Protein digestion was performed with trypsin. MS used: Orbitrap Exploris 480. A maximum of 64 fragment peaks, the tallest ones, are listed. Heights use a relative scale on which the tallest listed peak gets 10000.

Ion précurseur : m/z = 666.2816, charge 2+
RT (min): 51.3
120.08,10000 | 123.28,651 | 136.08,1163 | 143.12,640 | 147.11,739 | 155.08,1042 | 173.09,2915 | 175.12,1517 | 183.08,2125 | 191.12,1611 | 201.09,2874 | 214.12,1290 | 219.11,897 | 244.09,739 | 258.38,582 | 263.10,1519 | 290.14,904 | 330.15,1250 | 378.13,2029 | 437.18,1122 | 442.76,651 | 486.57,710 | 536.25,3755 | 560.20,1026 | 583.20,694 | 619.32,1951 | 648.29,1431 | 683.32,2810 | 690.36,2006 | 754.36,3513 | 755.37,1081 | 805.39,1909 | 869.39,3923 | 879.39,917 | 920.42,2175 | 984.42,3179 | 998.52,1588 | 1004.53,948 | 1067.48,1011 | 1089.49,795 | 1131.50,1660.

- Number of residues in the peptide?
  Number of residues: 11.

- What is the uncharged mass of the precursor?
  Result 1330.549 Da; calc: (m/z − 1.00728) × 2.

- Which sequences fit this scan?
  EAFDDAFVM[Oxidation]DR (99%)

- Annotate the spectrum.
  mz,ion
175.12,y(1)
290.14,y(2)
437.18,y(3)
536.25,y(4)
683.32,y(5)
754.36,y(6)
869.39,y(7)
984.42,y(8)
1131.50,y(9)
201.09,b(2)
619.32,y(5)-CH4SO
690.36,y(6)-CH4SO
805.39,y(7)-CH4SO
1067.48,y(9)-CH4SO
183.08,b(2)-H2O
330.15,b(3)-H2O
560.20,b(5)-H2O
173.09,a(2)
191.12,int AF-CO
219.11,int AF
263.10,int FD
378.13,int FDD
120.08,immonium F

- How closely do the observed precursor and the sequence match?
  Theoretical m/z 666.2823; mass error -1.0 ppm.

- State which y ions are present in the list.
  y1, y2, y3, y4, y5, y6, y7, y8 and y9.